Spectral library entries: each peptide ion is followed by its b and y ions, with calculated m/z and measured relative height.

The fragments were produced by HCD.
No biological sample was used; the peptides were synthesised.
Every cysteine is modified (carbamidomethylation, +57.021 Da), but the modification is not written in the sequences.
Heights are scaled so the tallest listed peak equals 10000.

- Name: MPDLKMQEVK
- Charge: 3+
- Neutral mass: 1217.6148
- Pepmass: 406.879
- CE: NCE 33
# mz height annotation
147.113 10000 y1
229.101 200 b2
246.181 4900 y2
344.127 600 b3
375.224 1000 y3
381.713 1899 y6(2+)
438.255 2800 y7(2+)
495.768 2900 y8(2+)
503.282 1600 y4
544.294 3601 y9(2+)
585.307 800 b5
634.323 6802 y5
762.418 3701 y6
875.502 2300 y7
990.529 1899 y8
//

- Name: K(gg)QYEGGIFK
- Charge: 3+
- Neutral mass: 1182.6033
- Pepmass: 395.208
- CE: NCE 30
# mz height annotation
147.113 3999 y1
204.136 400 y3(2+)
232.647 200 y4(2+)
261.158 500 y5(2+)
294.181 8999 y2
371.204 3501 b2
407.265 800 y3
464.287 1400 y4
471.240 800 y8(2+)
521.308 10000 y5
534.267 3000 b3
650.351 4800 y6
813.414 3101 y7
//

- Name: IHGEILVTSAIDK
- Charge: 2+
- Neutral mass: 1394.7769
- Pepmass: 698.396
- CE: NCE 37
# mz height annotation
147.113 2200 y1
251.150 10000 b2
262.140 5098 y2
308.172 1801 b3
332.195 100 b6(2+)
375.224 1600 y3
381.729 400 b7(2+)
437.214 3501 b4
446.261 1300 y4
533.293 1899 y5
550.298 3000 b5
634.341 2800 y6
641.854 3701 y12(2+)
663.382 2100 b6
733.409 1700 y7
762.451 1100 b7
846.493 1801 y8
863.499 200 b8
959.577 1000 y9
1021.568 500 b10
1088.620 600 y10
1145.641 3899 y11
//

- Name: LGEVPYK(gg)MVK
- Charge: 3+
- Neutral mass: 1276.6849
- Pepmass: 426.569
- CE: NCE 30
# mz height annotation
147.113 3799 y1
171.113 2700 b2
246.181 1899 y2
300.155 6001 b3
377.222 2800 y3
391.715 100 y5(2+)
399.224 2500 b4
440.241 10000 y6(2+)
489.776 800 y7(2+)
496.277 1300 b5
554.297 400 y8(2+)
619.360 5698 y4
659.340 100 b6
782.423 2800 y5
879.476 9302 y6
901.478 300 b7
978.544 500 y7
//

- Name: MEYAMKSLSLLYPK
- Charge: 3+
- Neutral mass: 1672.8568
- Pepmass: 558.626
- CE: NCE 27
# mz height annotation
147.113 200 y1
244.166 3201 y2
261.090 3601 b2
407.229 1000 y3
424.154 400 b3
495.191 300 b4
520.313 900 y4
524.824 600 y9(2+)
590.344 1000 y10(2+)
625.862 1700 y11(2+)
626.231 200 b5
633.397 500 y5
707.394 10000 y12(2+)
720.429 1600 y6
764.383 100 b13(2+)
771.915 4500 y13(2+)
833.513 400 y7
841.358 300 b7
920.545 1600 y8
1041.474 100 b9
1048.640 400 y9
1179.681 200 y10
//

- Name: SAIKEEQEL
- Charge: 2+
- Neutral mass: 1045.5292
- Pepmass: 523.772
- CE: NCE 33
# mz height annotation
132.102 10000 y1
159.076 7246 b2
261.145 816 y2
272.160 1531 b3
329.674 306 b6(2+)
389.203 306 y3
393.703 612 b7(2+)
400.255 714 b4
444.737 102 y7(2+)
458.225 204 b8(2+)
529.298 2959 b5
658.341 5205 b6
775.383 4285 y6
786.399 5308 b7
888.467 3674 y7
915.442 2654 b8
959.504 306 y8
//

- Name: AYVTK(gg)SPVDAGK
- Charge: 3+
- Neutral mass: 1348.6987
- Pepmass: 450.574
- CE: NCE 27
# mz height annotation
147.113 1000 y1
204.134 1300 y2
235.108 6899 b2
275.171 3201 y3
293.663 2800 y6(2+)
334.176 1100 b3
337.179 600 y7(2+)
390.198 3999 y4
431.227 1700 b7(2+)
435.224 600 b4
458.248 3301 y8(2+)
480.761 500 b8(2+)
489.267 1899 y5
508.772 8501 y9(2+)
558.306 5200 y10(2+)
586.320 10000 y6
639.838 400 y11(2+)
673.352 9399 y7
677.362 200 b5
764.394 600 b6
915.489 2200 y8
1016.537 800 y9
//

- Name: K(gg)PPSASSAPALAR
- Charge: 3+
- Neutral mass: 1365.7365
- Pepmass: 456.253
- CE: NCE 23
# mz height annotation
264.169 5898 y5(2+)
298.164 100 b5(2+)
299.687 600 y6(2+)
341.680 100 b6(2+)
359.240 400 y3
385.196 300 b7(2+)
420.714 300 b8(2+)
430.277 600 y4
524.283 100 b4
527.330 10000 y5
595.320 800 b5
598.367 400 y6
682.352 500 b6
685.399 600 y7
769.384 1000 b7
840.421 2200 b8
//

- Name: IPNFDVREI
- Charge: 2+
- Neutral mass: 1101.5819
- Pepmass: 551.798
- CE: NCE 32
# mz height annotation
132.102 500 y1
211.144 1100 b2
325.187 300 b3
417.246 1200 y3
472.255 100 b4
486.251 400 b8(2+)
495.256 10000 y8(2+)
516.314 5898 y4
587.282 200 b5
631.341 2900 y5
778.409 5498 y6
892.452 9199 y7
989.505 4399 y8
//

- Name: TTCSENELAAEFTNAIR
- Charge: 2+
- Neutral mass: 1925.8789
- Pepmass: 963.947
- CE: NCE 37
# mz height annotation
175.119 3401 y1
203.103 1400 b2
288.203 800 y2
359.240 1100 y3
363.133 300 b3
450.165 200 b4
473.283 1300 y4
574.331 1801 y5
579.208 300 b5
721.399 4600 y6
822.293 400 b7
850.442 3501 y7
921.479 6899 y8
992.516 10000 y9
1105.600 6001 y10
1234.643 2200 y11
1348.686 2900 y12
1477.728 1100 y13
1564.760 1300 y14
1724.791 200 y15
//

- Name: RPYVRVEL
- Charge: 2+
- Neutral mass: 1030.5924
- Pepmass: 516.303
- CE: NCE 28
# mz height annotation
132.102 1500 y1
254.161 500 b2
261.145 400 y2
336.701 2200 b5(2+)
386.235 400 b6(2+)
417.224 400 b3
438.253 2000 y7(2+)
450.756 7002 b7(2+)
615.382 500 y5
778.446 900 y6
875.499 10000 y7
//